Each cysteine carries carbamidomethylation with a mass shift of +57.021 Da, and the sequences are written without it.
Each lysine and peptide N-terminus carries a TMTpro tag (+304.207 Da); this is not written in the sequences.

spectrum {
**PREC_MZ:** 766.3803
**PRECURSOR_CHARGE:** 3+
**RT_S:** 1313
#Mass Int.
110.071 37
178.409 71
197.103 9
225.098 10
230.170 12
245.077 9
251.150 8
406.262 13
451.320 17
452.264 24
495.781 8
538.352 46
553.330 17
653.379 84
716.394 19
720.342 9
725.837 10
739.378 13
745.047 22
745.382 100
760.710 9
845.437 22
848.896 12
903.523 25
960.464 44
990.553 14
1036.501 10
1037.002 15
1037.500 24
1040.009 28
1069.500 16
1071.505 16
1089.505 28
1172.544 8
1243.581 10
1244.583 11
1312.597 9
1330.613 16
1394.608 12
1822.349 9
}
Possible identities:
* TFYEDEM[Oxidation]ASHLDSK | 99%
PTMs: oxidation on M7 | Calculated mass: 2296.1179 Da | Precursor mass error: +0.5 ppm | Intensity explained: 62% | Backbone bonds with an ion: 11 of 13 | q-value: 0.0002
Peak annotations: H immonium at 110.07, SH-28 internal at 197.10, SH internal at 225.10, ED internal at 245.08, HL internal at 251.15, b1 at 406.26, y1 at 451.32, y5^2 at 452.26, y6^2 at 495.78, y2 at 538.35, b2 at 553.33, y3 at 653.38, b3 at 716.39, parent-64^3 at 745.05, parent-17^3 at 760.71, b4 at 845.44, y5 at 903.52, b5 at 960.46, y6 at 990.55, b6-18 at 1071.51, b6 at 1089.51, b7-64 at 1172.54, b8-64 at 1243.58, b8-64+i at 1244.58, b9-64 at 1330.61, b9 at 1394.61

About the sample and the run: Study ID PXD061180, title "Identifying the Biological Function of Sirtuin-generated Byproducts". In terms of species, the sample is from Homo sapiens. HCT116 NP-40 lysates treated 30 min with 1 mM metabolite or water, heated 48-58 °C, soluble fraction pooled, SP3 trypsin/LysC digestion, TMTpro labelling, basic RP fractionation (12 fractions), nanoLC-MS/MS on Orbitrap Fusion Lumos, HCD MS2. The digest was prepared with trypsin. Spectra from Orbitrap Fusion Lumos, fragmentation method HCD.